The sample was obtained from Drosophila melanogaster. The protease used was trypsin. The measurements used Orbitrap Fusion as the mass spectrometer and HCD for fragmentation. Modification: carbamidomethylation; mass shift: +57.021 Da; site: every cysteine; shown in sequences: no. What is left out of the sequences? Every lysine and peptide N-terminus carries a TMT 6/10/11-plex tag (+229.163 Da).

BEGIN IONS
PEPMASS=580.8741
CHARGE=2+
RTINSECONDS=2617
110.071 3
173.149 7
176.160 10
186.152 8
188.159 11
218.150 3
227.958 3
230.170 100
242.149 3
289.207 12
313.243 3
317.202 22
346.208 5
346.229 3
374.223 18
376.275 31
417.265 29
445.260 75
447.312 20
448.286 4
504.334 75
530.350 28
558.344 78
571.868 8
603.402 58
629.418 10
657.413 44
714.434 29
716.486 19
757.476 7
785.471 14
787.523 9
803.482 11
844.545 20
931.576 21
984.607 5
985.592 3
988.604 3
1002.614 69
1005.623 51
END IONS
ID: SGAIVGAK 0.99
Modifications: only the fixed ones
Molecular formula: C46[13C]8H95N11[15N]2O14
Error: +0.5 ppm
Bonds covered: 7 of 7
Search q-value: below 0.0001
Measured neutral mass: 1159.734 Da
Peak annotations: 230.170 = cleaved tag; 558.344 = b4; 504.334 = y3; 445.260 = b3; 603.402 = y4; 657.413 = b5; 376.275 = y1; 714.434 = b6; 417.265 = a3; 530.350 = a4; 317.202 = b1; 844.545 = y7; 447.312 = y2; 716.486 = y5; 374.223 = b2; 785.471 = b7; 289.207 = a1; 629.418 = a5; 787.523 = y6; 571.868 = parent-18^2; 757.476 = a7; 242.149 = GAI internal; 346.229 = a2